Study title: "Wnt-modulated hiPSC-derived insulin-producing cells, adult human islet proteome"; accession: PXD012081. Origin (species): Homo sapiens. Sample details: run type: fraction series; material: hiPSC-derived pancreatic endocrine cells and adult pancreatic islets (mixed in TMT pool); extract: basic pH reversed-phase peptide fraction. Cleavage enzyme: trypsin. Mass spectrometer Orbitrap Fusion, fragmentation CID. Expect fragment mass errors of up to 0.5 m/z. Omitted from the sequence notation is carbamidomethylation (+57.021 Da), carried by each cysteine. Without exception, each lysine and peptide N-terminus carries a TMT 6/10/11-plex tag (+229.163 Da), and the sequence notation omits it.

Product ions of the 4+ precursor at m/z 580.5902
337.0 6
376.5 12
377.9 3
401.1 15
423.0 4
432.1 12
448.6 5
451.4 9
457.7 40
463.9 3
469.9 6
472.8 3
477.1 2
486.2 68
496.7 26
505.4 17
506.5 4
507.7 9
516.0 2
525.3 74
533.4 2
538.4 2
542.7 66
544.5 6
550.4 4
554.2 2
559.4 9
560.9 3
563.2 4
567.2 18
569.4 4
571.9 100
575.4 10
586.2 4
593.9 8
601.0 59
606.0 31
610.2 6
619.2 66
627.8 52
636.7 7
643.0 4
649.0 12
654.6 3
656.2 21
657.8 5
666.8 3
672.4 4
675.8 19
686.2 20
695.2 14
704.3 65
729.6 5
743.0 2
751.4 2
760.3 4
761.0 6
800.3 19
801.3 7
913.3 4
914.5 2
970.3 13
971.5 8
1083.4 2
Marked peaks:
mz,ion
376.5,y1
505.4,y2
432.1,y3^2
575.4,y6^2
619.2,y7^2
675.8,y8^2
704.3,y9^2
507.7,y10^3
672.4,b4
800.3,b5
970.3,b7
486.2,b7^2
542.7,b8^2
525.3,b3-H2O or y5^2
506.5,y2+i
801.3,b5+i
971.5,b7+i
Possible identities:
  ELAEQLGLSTGEKEK: almost certain, 99%
PTMs: only the fixed ones
Calculated monoisotopic mass: 2318.3302 Da
Protein match: Eukaryotic translation initiation factor 3 subunit G (EIF3G, O75821)
Position in protein: 181-195
Protein's organism: Homo sapiens
Neutral mass: 2318.332 Da
Order not fixed by the main ion series: E1-E4, T10-E12